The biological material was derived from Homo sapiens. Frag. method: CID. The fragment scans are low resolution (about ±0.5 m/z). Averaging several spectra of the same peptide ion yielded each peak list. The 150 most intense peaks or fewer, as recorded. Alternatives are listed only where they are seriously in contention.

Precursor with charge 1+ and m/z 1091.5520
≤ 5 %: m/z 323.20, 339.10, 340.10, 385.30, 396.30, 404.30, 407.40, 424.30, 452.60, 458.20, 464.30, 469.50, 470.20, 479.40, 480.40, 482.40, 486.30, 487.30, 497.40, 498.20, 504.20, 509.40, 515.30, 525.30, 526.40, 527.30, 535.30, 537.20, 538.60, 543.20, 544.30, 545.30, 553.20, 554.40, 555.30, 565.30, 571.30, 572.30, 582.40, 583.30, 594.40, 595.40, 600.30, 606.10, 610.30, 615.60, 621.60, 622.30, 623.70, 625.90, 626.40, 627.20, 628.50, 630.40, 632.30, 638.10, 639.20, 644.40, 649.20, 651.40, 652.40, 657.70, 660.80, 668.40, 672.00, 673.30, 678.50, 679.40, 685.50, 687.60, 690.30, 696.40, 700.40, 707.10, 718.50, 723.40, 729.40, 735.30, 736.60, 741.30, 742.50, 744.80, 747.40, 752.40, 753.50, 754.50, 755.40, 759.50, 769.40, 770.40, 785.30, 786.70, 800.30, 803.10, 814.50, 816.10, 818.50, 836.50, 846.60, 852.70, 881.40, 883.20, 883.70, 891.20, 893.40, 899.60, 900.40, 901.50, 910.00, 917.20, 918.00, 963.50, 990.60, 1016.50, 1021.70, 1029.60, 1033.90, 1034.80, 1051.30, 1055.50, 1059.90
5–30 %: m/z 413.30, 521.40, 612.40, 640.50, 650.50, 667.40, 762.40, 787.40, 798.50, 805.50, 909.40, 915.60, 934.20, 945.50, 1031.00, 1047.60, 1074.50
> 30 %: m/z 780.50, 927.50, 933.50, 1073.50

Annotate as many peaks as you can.
y5+ at 521.40, y6+ at 650.50, y7+ at 836.50, y8+ at 933.50, y8-H2O+ at 915.60, b6-H2O+ at 610.30, b8-H2O+ at 780.50, b9-H2O+ at 927.50, parent-H2O+ at 1073.50, y6+ isotope at 651.40

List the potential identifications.
- GTPWEGGLFK	very strong

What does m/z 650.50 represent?
The peak at m/z 650.50 belongs to y6+, i.e. the last 6 residues (EGGLFK), charge 1+.

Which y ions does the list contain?
y5, y6, y7 and y8.

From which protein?
SUMO-conjugating enzyme UBC9 (UBE2I, P63279), residues 50 to 59.